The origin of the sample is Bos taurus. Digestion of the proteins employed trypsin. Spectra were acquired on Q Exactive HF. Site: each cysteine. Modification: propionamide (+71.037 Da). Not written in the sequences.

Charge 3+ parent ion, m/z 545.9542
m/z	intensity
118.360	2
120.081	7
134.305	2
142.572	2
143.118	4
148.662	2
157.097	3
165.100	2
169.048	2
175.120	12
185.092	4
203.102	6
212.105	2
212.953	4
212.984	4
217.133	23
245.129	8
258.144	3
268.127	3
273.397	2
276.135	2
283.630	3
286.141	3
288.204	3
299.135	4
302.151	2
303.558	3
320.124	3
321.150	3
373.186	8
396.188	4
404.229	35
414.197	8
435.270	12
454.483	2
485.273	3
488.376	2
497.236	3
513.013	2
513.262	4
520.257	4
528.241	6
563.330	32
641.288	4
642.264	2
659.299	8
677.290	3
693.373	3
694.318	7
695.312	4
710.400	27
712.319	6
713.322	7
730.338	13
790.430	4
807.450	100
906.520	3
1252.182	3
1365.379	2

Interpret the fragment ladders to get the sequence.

Precursor record: m/z 545.9542 | charge 3+ | neutral mass 1634.841 Da.

Take water plus a proton (19.018) as the start and read the y series from the C-terminus:
y1 175.120: +156.102 = R
y2 288.204: +113.084 = L/I
y3 435.270: +147.066 = F
y4 563.330: +128.060 = Q
y5 710.400: +147.070 = F
y6 807.450: +97.050 = P
y7 906.520: +99.070 = V
Delta mass, final y ion to intact peptide (MH+): 729.33 = a gap, left open

b series, reading in from the N-terminus, initial value a proton (1.007):
b2 203.102: +202.095 = a gap, perhaps A + M, or T + T
b4 414.197: +211.095 = a gap, perhaps N + P
b? 659.299: +245.102 = a gap, perhaps A + C(+71.04), or M + N
b? 730.338: +71.039 = A

Partial sequence: [202.095 Da][211.095 Da][245.102 Da]AVPFQFLR. L is written for L/I.

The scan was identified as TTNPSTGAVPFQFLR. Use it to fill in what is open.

The gap of 202.095 is TT, calculated 202.095.
The gap of 211.095 is NP, calculated 211.096.
The gap of 245.102 is STG, calculated 245.101.
Its calculated mass is 1634.842 Da, and the precursor gives 1634.841.

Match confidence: 99%
Peak labels:
120.081	imm F
175.120	y1
185.092	b2-18
203.102	b2
212.105	int NP
217.133	int PF-28
245.129	int PF
268.127	int PST-18
276.135	int FQ
286.141	int PST
288.204	y2
299.135	b3-18
373.186	int PFQ
396.188	b4-18
404.229	y6(2+)
414.197	b4
435.270	y3
520.257	int PFQF
563.330	y4
641.288	b7-18
659.299	b7
693.373	y5-17
710.400	y5
712.319	b8-18
730.338	b8
790.430	y6-17
807.450	y6
906.520	y7